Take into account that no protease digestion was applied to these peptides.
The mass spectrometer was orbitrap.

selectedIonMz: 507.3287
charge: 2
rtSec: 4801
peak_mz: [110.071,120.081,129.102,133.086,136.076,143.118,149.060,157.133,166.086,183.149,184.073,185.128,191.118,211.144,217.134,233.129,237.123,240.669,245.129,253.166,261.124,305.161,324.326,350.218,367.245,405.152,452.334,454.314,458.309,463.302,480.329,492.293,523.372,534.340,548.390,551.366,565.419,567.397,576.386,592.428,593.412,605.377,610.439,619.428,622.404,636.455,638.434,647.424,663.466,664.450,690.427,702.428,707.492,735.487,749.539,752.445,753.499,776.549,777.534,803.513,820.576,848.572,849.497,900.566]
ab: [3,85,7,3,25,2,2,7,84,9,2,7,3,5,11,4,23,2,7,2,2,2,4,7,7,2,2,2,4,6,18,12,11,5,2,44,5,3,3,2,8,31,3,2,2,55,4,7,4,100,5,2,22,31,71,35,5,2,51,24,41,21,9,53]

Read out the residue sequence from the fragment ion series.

Precursor record: m/z 507.3287 | charge 2+ | neutral mass 1012.643 Da.

The y series is read from the C-terminus and starts from water plus a proton (19.018):
y1 166.086: +147.068 = F
y2 237.123: +71.037 = A
y 690.427: +453.304 = a gap of unknown composition
y 803.513: +113.086 = L/I
y 900.566: +97.053 = P
Difference between MH+ and the last y ion: 113.08 = L/I

b ladder, starting at 1.007 for a proton, read from the N-terminus:
b2 211.144: +210.137 = perhaps L/I + P (order unknown)
b4 480.329: +269.185 = perhaps L/I + R (order unknown)
b5 593.412: +113.083 = L/I
b6 664.450: +71.038 = A
b7 777.534: +113.084 = L/I
b8 848.572: +71.038 = A
Whole peptide (MH+, less water) minus the last b ion: 147.07 = F

Given the precursor mass, the b ion at 480.329 and the y ion at 690.427 break bonds that are 156.10 apart: R

Result: LPLRIALAF, 1012.643 Da (calculated). The ladders do not distinguish L from I.

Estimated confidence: confident
Marked peaks:
166.086 → y1
237.123 → y2
690.427 → y6
803.513 → y7
900.566 → y8
211.144 → b2
480.329 → b4
240.669 → b4++
593.412 → b5
664.450 → b6
777.534 → b7
848.572 → b8
463.302 → b4-NH3
576.386 → b5-NH3
647.424 → b6-NH3
183.149 → a2
452.334 → a4
565.419 → a5
636.455 → a6
749.539 → a7
820.576 → a8
157.133 → int IA-CO
185.128 → int IA
367.245 → int PLR
454.314 → int LRIA
551.366 → int PLRIA
120.081 → immonium F